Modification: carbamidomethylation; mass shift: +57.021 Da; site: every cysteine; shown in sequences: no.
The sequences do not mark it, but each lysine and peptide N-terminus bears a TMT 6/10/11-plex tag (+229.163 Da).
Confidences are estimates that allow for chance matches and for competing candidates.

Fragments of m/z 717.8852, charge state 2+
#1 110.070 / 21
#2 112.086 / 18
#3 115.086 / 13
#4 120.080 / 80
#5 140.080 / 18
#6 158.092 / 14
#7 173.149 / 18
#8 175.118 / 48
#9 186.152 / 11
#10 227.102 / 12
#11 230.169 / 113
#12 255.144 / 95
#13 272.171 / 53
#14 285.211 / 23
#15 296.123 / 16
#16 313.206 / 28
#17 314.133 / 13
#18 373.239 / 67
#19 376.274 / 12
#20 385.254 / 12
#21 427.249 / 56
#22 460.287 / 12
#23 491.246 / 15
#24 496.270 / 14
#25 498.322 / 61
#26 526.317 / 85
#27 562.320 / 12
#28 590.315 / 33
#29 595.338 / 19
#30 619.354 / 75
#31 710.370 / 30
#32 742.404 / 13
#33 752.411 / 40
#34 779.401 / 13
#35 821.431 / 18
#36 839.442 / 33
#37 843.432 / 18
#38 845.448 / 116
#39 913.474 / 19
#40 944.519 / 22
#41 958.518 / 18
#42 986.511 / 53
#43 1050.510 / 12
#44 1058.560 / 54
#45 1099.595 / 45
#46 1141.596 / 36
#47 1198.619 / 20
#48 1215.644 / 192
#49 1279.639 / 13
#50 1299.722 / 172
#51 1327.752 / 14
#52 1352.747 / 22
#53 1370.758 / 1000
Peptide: M(+15.99)NVPESFLPR
Confidence: very strong
Molecular formula: C61[13C]4H104N15[15N]O18S | Error: +1.3 ppm | Cleavages seen: 7 of 9 | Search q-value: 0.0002 | Residues whose order the peaks leave open: P4-E5, S6-F7
Fragment annotation: 845.448 is y7; 230.169 is intact tag; 255.144 is y2-NH3; 526.317 is b3-CH4SO; 120.080 is F immonium; 619.354 is y5; 427.249 is b2-CH4SO; 1058.560 is y9; 272.171 is y2; 986.511 is b7-CH4SO; 175.118 is y1; 1099.595 is b8-CH4SO; 752.411 is b5-CH4SO; 839.442 is b6-CH4SO; 590.315 is b3; 944.519 is y8; 112.086 is R-NH3 immonium; 296.123 is internal PES-H2O; 491.246 is b2; 158.092 is y1-NH3; 314.133 is internal PES; 562.320 is a3; 1050.510 is b7; 385.254 is y3

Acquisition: Species of origin: Nematostella vectensis. Sample details: material: decellularized mesoglea (extracellular matrix). Protease used: trypsin. Data were collected on Q Exactive.